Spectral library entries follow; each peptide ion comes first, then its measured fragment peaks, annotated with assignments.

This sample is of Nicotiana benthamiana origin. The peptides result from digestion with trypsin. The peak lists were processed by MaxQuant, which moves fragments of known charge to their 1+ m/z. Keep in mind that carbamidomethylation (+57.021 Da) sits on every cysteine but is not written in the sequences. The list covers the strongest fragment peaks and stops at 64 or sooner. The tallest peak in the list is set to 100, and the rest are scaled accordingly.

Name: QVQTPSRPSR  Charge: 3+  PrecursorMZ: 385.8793
101.07 29 a1
102.06 4
110.07 7
112.09 7 R-NH3 immonium
114.07 4
120.08 13
129.07 6
129.10 18
130.09 4
133.04 3
136.08 5
138.09 4
140.07 5
147.11 5
155.12 7
157.07 3
159.09 4
171.11 5 int(TP-CO)
175.12 22 y1
182.13 54
183.11 96
184.11 6
185.09 14 int(PS)
185.16 5
186.10 4
199.11 3 int(TP)
200.14 22 a2
202.12 5 int(QT-CO)
210.12 16 b2-H2O
211.11 16 b2-NH3
212.10 5 int(QT-H2O)
213.09 7
214.66 5
214.67 4
228.13 8 b2
230.11 5 int(QT)
233.80 3
324.15 4
324.17 4
338.18 6 b3-H2O
339.17 18 b3-NH3
341.19 4 y3-H2O
359.20 23 y3
373.87 3
391.71 4 y7-H2O++
403.79 6
440.21 3 b4-NH3
446.26 5
455.75 15 y8-H2O++
481.29 4
543.29 3
585.31 11 y5-NH3
602.34 3 y5
682.36 29 y6-NH3
699.39 80 y6
756.41 18
769.50 12
800.44 58 y7
893.46 12
911.47 45 y8-NH3
928.50 100 y8
1027.56 14 y9
1137.61 87
1138.60 10
Conf.: 99%